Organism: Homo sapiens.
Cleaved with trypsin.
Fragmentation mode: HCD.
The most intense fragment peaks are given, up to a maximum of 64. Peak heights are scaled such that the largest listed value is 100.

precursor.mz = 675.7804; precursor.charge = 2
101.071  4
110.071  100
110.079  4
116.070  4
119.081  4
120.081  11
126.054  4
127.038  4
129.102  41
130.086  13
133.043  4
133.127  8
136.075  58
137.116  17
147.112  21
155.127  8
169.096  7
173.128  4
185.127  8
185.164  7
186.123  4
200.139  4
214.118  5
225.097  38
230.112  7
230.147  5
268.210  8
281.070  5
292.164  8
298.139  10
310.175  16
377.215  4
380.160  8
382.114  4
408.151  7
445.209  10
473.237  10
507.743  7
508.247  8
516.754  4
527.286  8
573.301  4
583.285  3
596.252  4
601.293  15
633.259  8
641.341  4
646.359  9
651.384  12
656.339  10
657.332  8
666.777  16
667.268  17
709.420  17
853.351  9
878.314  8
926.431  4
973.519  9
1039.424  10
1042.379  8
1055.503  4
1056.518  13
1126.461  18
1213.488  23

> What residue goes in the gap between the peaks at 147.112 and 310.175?
Gap 163.063: tyrosine (Y), residue mass 163.063.

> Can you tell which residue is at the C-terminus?
It is lysine (K).

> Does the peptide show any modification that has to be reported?
Yes. To be listed: carbamidomethylation on C7.

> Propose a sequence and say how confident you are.
HSSWGYC[Carbamidomethyl]YYK
Certainty: confident, 99%

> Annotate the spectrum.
{"Imm-H": 110.071, "y1-H2O+": 129.102, "y1-NH3+": 130.086, "Imm-C(cam)": 133.043, "Imm-Y": 136.075, "y1+": 147.112, "b2+": 225.097, "y2-H2O+": 292.164, "y2+": 310.175, "y3+": 473.237, "prec-H2O++": 666.777, "prec-NH3++": 667.268, "y6+": 853.351, "b7+": 878.314, "y7+": 1039.424, "y8+": 1126.461, "y9+": 1213.488}

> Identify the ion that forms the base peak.
The annotation at m/z 110.071 is Imm-H, which stands for the immonium ion of histidine.